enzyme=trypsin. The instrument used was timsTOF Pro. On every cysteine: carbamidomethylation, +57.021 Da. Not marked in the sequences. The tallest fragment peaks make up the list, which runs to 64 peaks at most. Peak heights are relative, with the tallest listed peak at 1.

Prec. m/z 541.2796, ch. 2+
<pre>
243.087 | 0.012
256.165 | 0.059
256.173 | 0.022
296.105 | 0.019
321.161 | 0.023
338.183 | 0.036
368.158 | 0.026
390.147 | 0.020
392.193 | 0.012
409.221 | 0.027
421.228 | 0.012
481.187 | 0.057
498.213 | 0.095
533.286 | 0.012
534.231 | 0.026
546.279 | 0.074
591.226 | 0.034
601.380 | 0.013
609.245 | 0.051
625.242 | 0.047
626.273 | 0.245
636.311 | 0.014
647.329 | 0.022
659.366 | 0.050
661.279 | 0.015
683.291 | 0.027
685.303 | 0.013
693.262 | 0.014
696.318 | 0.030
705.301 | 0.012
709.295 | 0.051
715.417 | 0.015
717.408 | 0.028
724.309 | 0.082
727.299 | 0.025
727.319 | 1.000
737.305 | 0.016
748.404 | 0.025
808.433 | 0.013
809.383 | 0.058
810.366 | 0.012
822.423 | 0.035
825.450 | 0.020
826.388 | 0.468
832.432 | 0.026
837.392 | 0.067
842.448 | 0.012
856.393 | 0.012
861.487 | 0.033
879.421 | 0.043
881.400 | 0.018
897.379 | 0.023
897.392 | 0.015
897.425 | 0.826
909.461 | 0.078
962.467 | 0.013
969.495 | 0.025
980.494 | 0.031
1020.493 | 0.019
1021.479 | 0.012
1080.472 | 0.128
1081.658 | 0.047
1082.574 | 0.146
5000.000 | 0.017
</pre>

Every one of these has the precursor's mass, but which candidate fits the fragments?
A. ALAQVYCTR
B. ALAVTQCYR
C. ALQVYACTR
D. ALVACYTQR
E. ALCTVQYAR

(B)

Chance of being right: 0.99
What each peak is:
| m/z | ion |
|---|---|
| 338.183 | y2 +YR |
| 498.213 | y3 +C |
| 626.273 | y4 +Q |
| 727.319 | y5 +T |
| 826.388 | y6 +V |
| 897.425 | y7 +A |
| 256.165 | b3 +ALA |
| 481.187 | y3-NH3 |
| 609.245 | y4-NH3 |
| 879.421 | y7-H2O |
| 390.147 | TQC internal |